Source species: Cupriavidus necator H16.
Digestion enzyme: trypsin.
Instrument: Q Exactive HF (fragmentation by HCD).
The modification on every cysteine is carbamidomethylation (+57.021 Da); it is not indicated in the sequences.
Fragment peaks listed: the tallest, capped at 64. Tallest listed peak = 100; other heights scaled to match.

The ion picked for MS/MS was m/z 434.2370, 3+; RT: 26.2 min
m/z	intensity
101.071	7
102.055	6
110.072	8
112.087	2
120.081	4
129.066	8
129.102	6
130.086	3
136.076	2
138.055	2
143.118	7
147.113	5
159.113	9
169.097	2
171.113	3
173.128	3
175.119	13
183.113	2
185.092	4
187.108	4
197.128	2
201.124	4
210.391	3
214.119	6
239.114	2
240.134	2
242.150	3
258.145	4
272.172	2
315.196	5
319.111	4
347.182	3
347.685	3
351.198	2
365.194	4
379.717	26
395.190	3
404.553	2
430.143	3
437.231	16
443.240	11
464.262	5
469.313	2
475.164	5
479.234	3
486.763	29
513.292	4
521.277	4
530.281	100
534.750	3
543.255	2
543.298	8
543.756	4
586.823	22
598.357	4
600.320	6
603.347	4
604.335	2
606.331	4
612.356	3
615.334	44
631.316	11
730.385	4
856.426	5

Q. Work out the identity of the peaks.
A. 175.119 = y(1)+ +R | 315.196 = y(5)++ | 379.717 = y(6)++ +E | 437.231 = y(7)++ +D | 486.763 = y(8)++ +V | 530.281 = y(9)++ +S | 586.823 = y(10)++ +L | 615.334 = y(11)++ +G | 129.066 = b(2)+ +AG | 242.150 = b(3)+ +L | 513.292 = y(4)-NH3+ | 612.356 = y(5)-NH3+ | 856.426 = y(7)-NH3+ | 521.277 = y(9)-H2O++ | 606.331 = y(11)-H2O++ | 101.071 = a(2)+ | 143.118 = int. GL-CO | 159.113 = int. SV-CO | 169.097 = int. SV-H2O | 171.113 = int. GL | 173.128 = int. LS-CO | 183.113 = int. LS-H2O | 187.108 = int. SV | 201.124 = int. LS | 240.134 = int. GLS-H2O | 258.145 = int. GLS | 102.055 = imm(E) | 112.087 = imm(R-NH3)

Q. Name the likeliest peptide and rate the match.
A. {"AGLSVDEVAQRR": 0.99}